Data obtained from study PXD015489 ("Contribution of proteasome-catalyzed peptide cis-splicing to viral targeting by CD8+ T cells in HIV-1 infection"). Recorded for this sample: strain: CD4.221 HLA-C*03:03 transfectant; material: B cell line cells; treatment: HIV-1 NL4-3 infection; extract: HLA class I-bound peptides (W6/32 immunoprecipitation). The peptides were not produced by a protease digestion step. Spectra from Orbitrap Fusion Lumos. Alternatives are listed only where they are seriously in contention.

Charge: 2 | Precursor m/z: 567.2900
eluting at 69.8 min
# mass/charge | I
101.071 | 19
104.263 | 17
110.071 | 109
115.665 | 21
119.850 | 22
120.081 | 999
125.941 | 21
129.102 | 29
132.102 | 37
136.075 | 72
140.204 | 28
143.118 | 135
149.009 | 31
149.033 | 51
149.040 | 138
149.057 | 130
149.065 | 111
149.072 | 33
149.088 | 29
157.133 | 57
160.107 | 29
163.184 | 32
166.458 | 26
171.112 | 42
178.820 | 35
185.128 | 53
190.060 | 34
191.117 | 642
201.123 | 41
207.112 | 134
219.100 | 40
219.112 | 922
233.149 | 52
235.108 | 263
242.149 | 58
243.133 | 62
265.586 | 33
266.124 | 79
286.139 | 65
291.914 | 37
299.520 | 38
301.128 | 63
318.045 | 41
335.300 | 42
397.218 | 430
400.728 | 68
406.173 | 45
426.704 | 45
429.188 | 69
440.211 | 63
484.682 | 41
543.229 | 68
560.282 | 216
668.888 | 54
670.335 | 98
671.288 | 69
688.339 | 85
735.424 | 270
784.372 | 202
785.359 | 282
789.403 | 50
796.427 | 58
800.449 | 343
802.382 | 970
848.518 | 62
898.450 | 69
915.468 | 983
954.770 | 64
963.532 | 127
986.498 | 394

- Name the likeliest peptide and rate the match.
  * FAINQYHQL | very strong, 99%

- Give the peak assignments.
  y1 (132.102), y3 (397.218), y4 (560.282), y5 (688.339), y6 (802.382), y7 (915.468), y8 (986.498), b2 (219.112), y2-H2O (242.149), y2-NH3 (243.133), y6-NH3 (785.359), a2 (191.117), int AI-CO (157.133), int AI (185.128), int HQ (266.124), int YH (301.128), int NQY (406.173), int QYH (429.188), int NQYH (543.229), imm(Q) (101.071), imm(H) (110.071), imm(F) (120.081), imm(Y) (136.075)

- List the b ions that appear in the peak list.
  b2.